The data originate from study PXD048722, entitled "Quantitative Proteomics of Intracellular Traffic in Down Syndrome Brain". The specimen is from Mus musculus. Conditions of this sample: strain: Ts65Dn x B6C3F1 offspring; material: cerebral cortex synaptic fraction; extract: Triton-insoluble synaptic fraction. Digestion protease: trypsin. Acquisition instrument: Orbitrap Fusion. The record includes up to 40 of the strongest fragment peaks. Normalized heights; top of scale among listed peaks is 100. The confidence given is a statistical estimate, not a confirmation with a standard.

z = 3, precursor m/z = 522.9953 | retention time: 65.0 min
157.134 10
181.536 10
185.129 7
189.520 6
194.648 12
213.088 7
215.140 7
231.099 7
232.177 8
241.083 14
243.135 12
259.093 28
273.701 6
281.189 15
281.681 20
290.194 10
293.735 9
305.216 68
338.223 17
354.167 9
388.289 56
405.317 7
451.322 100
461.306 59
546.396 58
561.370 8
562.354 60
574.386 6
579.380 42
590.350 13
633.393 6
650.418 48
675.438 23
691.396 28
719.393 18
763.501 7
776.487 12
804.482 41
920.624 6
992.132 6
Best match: LK[TMTpro]EELAQK[TMTpro] (very high)
PTMs: a TMTpro tag on K2 and a TMTpro tag on K8 | Molecular formula: C58[13C]14H125N13[15N]4O20 | Calculated monoisotopic mass: 1565.9638 Da | Precursor mass error: +0.2 ppm | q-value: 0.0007 | Protein: Coronin-2B (Coro2b, Q8BH44) | Position in protein: 452-459 | Species: Mus musculus | Order not shown by the fragments: L1-K2
Peak annotations:
* 157.134 = internal-LA-CO
* 185.129 = internal-LA
* 215.140 = internal-EL-CO
* 231.099 = internal-EE-CO
* 241.083 = internal-EE-H2O
* 243.135 = internal-EL
* 259.093 = internal-EE
* 273.701 = b2 2+
* 281.681 = y2-NH3 2+
* 290.194 = y2 2+
* 305.216 = tag ion
* 338.223 = b3 2+
* 451.322 = y1
* 546.396 = b2
* 561.370 = y2-H2O
* 562.354 = y2-NH3
* 579.380 = y2
* 633.393 = y3-NH3
* 650.418 = y3
* 675.438 = b3
* 691.396 = internal-K[TMTpro]EE
* 763.501 = y4
* 776.487 = a4
* 804.482 = b4